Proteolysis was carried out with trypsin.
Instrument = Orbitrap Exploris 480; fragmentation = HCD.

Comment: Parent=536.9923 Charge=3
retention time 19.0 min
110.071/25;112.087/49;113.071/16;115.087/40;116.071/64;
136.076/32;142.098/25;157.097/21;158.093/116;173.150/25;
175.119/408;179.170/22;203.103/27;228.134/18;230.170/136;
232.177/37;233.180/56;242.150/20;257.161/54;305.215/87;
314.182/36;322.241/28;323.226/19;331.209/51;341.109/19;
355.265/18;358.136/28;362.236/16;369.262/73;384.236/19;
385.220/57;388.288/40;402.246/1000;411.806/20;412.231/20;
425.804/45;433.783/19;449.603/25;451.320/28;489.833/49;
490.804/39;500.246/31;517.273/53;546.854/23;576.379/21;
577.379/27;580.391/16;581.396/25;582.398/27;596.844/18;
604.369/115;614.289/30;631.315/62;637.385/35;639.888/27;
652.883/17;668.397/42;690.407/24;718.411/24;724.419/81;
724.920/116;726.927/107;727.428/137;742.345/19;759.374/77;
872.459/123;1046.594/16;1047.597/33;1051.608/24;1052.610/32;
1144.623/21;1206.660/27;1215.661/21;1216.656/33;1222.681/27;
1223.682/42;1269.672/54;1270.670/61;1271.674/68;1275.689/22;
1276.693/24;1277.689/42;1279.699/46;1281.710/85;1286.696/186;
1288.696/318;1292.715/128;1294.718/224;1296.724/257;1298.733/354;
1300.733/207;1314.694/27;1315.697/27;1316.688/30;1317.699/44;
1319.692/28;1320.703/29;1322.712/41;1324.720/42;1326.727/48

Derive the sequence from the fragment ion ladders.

Precursor record: m/z 536.9923 | charge 3+ | neutral mass 1607.955 Da.

y ladder, starting at 19.018 for water plus a proton, read from the C-terminus:
y1 175.119: +156.101 = R
y ion 331.209: +156.090 = perhaps R, or G + V (order unknown)
y ion 402.246: +71.037 = A
y ion 517.273: +115.027 = D
y ion 631.315: +114.042 = N
y ion 759.374: +128.059 = Q
y ion 872.459: +113.085 = L/I
End of the y ladder to MH+: 736.50 = K(+304.21) with the terminal +304.21

These steps get as far as (tmtpro)-K(tmtpro)LQNDA<gap 156.090>R, leaving the gaps open. L stands for leucine or isoleucine, which have the same mass.

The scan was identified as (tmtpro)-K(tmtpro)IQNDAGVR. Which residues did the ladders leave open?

The gap of 156.090 is GV, calculated 156.090.
Total: 1607.960 Da calculated, 1607.955 Da from the precursor.

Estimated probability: 99%
Peak labels:
175.119,y1
331.209,y3
402.246,y4
517.273,y5
631.315,y6
759.374,y7
872.459,y8
369.262,b1 2+
425.804,b2 2+
489.833,b3 2+
546.854,b4 2+
604.369,b5 2+
639.888,b6 2+
668.397,b7 2+
158.093,y1-NH3
257.161,y2-NH3
314.182,y3-NH3
384.236,y4-H2O
385.220,y4-NH3
500.246,y5-NH3
614.289,y6-NH3
742.345,y7-NH3
228.134,int. AGV
358.136,int. QND
112.087,imm R-NH3
305.215,tag ion